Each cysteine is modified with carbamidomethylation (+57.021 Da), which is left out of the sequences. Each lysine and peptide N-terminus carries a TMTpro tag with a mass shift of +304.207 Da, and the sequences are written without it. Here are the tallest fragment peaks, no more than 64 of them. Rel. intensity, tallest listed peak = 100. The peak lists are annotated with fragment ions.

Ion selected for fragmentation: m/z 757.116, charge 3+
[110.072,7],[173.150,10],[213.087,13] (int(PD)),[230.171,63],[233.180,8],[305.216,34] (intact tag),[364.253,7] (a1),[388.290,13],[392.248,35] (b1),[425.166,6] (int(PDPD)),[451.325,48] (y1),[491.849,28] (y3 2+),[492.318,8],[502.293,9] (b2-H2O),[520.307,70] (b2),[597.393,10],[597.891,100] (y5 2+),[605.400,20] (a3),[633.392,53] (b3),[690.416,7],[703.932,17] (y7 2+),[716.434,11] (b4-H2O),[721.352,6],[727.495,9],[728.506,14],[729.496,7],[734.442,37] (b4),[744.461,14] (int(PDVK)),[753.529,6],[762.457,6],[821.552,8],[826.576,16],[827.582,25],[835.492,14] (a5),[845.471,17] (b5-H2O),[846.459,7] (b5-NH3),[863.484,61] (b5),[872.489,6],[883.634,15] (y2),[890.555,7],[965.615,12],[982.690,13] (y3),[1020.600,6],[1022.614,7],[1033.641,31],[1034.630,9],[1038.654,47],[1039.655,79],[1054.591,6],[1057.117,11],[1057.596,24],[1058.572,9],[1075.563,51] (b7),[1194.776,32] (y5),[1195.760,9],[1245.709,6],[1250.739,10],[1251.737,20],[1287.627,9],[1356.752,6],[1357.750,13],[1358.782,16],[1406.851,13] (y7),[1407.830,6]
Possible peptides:
- SQITEPDPDVKK (prob. 0.99)
Modified residues: only the fixed ones
Monoisotopic mass: 2268.3147 Da
Matched intensity: 56%
Bonds covered: 9 of 11
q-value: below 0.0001
From protein: Protein IMPACT (Impact, O55091)
Position in protein: 117-128
Species: Mus musculus
Observed mass: 2268.326 Da

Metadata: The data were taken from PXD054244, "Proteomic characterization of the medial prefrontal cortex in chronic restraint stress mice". Species of origin: Mus musculus. Recorded for this sample: material: medial prefrontal cortex. Digest: trypsin. Instrument for these spectra: Orbitrap Fusion Lumos.